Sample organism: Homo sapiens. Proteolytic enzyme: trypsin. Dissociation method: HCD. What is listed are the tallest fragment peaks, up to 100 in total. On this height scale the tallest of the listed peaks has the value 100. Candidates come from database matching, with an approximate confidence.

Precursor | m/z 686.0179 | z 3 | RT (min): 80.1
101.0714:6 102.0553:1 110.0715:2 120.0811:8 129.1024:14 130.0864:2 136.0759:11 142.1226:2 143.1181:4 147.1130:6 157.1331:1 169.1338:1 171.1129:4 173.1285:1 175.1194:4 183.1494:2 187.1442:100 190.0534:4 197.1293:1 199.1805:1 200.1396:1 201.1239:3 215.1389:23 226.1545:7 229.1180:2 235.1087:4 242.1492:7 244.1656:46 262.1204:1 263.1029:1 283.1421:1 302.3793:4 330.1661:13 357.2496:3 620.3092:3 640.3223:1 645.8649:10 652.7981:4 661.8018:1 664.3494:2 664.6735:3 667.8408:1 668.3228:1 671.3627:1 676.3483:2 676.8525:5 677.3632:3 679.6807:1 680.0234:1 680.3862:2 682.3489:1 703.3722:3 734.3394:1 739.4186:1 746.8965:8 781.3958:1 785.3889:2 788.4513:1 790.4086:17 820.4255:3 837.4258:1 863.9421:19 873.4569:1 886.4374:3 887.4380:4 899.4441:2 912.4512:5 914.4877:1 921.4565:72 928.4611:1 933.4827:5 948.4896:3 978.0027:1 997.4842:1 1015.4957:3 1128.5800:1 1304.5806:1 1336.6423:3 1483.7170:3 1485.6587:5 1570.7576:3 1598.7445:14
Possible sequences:
1. TIDFSSDLRQQSASYIPK [99%]
PTMs: none | Chemical formula: C90H142N24O31 | Calculated mass: 2055.0273 Da | Intensity explained: 74% | Backbone bonds with an ion: 10 of 17 | Taxon: Homo sapiens | Residues the ladder does not order: L8-Y15
Fragment ions:
- y1+, 147.11
- y2+, 244.17
- y3+, 357.25
- y11++, 645.86
- y12++, 703.37
- y13++, 746.90
- y14++, 790.41
- y15++, 863.94
- y16++, 921.46
- y17++, 978.00
- b2+, 215.14
- b3+, 330.17
- y1-H2O+, 129.10
- y1-NH3+, 130.09
- y2-H2O+, 226.15
- y14-H2O++, 781.40
- y16-H2O++, 912.45
- b2-H2O+, 197.13
- a2+, 187.14
- int(ID-CO), 201.12
- int(ID), 229.12
- int(FS), 235.11
- int(DF), 263.10
- immonium Q, 101.07
- immonium F, 120.08
- immonium Y, 136.08